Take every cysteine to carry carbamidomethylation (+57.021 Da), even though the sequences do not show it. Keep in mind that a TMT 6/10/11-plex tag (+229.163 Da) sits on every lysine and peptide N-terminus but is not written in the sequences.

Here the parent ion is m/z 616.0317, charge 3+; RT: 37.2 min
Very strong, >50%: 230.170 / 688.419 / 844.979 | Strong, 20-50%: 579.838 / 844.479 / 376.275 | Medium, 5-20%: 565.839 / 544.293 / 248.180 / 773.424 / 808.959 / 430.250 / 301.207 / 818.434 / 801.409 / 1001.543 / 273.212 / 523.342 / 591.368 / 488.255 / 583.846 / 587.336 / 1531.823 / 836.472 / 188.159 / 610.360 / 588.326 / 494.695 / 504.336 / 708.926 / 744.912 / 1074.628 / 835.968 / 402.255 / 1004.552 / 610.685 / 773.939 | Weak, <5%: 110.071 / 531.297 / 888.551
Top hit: AENAWKPSQK (prob. 99%)
Calculated mass: 1845.0717 Da | Precursor neutral mass: 1845.073 Da | Residues the ladder does not order: A4-W5
Fragment ions: 376.275 y1; 504.336 y2; 591.368 y3; 688.419 y4; 523.342 y5++; 708.926 y8++; 301.207 b1; 430.250 b2; 544.293 b3; 801.409 b5; 579.838 b6++; 273.212 a1; 402.255 a2; 610.360 parent-NH3+++; 230.170 intact tag

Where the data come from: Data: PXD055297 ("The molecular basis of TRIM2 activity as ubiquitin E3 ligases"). Species listed for the study: Homo sapiens and Mus musculus. Sample conditions: method: TMT isobaric labelling, high pH reversed-phase fractionation, nanoLC-MS/MS DDA; fraction: fraction 3. The protease used was trypsin. MS/MS fragmentation: HCD.